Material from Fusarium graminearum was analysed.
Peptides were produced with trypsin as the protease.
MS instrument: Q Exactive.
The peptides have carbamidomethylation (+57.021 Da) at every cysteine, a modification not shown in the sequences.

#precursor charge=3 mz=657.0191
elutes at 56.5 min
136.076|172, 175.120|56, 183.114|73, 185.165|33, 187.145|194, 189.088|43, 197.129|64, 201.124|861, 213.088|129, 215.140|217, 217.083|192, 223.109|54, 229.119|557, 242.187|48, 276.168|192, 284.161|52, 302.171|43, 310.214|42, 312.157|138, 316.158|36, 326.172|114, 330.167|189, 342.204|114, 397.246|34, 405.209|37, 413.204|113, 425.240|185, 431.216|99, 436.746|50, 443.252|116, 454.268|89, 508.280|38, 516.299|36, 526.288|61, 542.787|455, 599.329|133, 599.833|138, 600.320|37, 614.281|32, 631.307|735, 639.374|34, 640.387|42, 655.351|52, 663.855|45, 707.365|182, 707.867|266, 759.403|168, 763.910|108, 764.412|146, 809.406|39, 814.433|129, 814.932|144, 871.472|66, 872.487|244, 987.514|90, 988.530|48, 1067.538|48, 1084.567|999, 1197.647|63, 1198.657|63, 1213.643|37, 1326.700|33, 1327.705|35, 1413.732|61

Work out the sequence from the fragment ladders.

The precursor, m/z 657.0191 with charge state 3+, has neutral mass 1968.035 Da.

The y-ion series, read from the C-terminus, with a start of 19.018 (water plus a proton):
y1 175.120: +156.102 = R
y2 276.168: +101.048 = T
y3 405.209: +129.041 = E
y5 631.307: +226.098 = perhaps E + P (order unknown)
y6 759.403: +128.096 = K
y7 872.487: +113.084 = L/I
y8 987.514: +115.027 = D
y9 1084.567: +97.053 = P
y10 1197.647: +113.080 = L/I
y11 1326.700: +129.053 = E
y12 1413.732: +87.032 = S
MH+ minus the last y ion: 555.31 = a gap, left open

b ions: N-terminus first, starting mass one proton (1.007):
b2 229.119: +228.112 = perhaps D + L/I, or E + V, or M + P (order unknown)
b3 342.204: +113.085 = L/I
b4 443.252: +101.048 = T

Joining the ladders at b 443.252 and y 1413.732: 113.07 = L/I

That gives [228.112 Da]LTLSELPDLK[226.098 Da]ETR; these steps do not settle the rest. Mass does not tell L from I, so L stands for either.

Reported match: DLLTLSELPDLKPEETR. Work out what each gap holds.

DL accounts for the 228.112 gap (calc. 228.111).
PE accounts for the 226.098 gap (calc. 226.095).
The whole peptide comes to 1968.042 Da, against 1968.035 measured.

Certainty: 99%
What each peak is:
y9	1084.567
a2	201.124
y5	631.307
b2	229.119
y9^2+	542.787
y12^2+ M+1	707.867
y7	872.487
internal LT	215.140
internal LT-CO	187.145
y2	276.168
internal SE	217.083
internal LSE	330.167
b4-H2O	425.240
y12^2+	707.365
y6	759.403
y13^2+ M+1	764.412
y14^2+ M+1	814.932
internal LSE-H2O	312.157
y10^2+ M+1	599.833
y10^2+	599.329
internal PD	213.088
y14^2+	814.433
b4	443.252
internal LPD	326.172
b3	342.204
y13^2+	763.910
internal TLSE	431.216
y8	987.514
internal PDLK	454.268
internal LT-H2O	197.129
y10 M+1	1198.657
y10	1197.647
y12	1413.732
y1	175.120
internal TLS-H2O	284.161
y7^2+	436.746
y9-NH3	1067.538
internal LK	242.187
y11^2+	663.855
internal TLS	302.171
internal SE-CO	189.088
y3	405.209
y5^2+	316.158
y11 M+1	1327.705
y11	1326.700
y5-NH3	614.281